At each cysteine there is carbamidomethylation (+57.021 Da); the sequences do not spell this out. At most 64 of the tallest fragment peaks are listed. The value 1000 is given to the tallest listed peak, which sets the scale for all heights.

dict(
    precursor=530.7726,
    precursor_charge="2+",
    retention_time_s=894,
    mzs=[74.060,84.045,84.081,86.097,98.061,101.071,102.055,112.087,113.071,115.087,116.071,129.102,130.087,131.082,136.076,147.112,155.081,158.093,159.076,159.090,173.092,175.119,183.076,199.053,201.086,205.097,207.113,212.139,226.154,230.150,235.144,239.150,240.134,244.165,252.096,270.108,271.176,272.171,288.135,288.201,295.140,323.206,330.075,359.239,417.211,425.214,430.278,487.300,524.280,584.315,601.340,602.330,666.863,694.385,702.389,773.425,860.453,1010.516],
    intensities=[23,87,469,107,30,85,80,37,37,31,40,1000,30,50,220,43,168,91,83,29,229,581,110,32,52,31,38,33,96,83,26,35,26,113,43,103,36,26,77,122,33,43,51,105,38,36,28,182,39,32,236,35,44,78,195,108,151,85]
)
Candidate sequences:
* EASATNGAALR, 0.99
Modifications: none
Chemical formula: C42H73N15O17
Theoretical neutral mass: 1059.5309 Da
Mass error: -0.2 ppm
Intensity explained: 46%
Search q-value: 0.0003
Source protein: NAD(P)-dependent dehydrogenase, short-chain alcohol dehydrogenase family (SAMN04488557_1564, A0A1I7NCD6)
Location: 244-254
Peak annotations: Imm-T = 74.060; Imm-E-H2O = 84.045; Imm-L/I = 86.097; a1 = 102.055; Imm-R-NH3 = 112.087; internal-AS-CO = 131.082; y1-NH3 = 158.093; internal-AS = 159.076; a2 = 173.092; y1 = 175.119; b2-H2O = 183.076; b2 = 201.086; b3-H2O = 270.108; y2-NH3 = 271.176; y2 = 288.201; y3 = 359.239; y4 = 430.278; y5 = 487.300; y6-NH3 = 584.315; y6 = 601.340; y7 = 702.389; y8 = 773.425; y9 = 860.453

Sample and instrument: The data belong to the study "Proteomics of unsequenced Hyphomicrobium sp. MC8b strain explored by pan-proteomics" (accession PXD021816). This sample is of Hyphomicrobium sp. MC8b origin. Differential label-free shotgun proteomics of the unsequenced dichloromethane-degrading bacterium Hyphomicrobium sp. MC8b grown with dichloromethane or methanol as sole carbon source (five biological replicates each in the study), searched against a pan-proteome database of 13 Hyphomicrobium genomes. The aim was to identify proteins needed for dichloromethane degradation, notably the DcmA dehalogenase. Sample conditions: strain: MC8b; material: cells; medium: mineral minimal medium; time: exponential phase; genome: PRJEB40967. Digestion: trypsin. Mass spectrometer used: Q Exactive HF.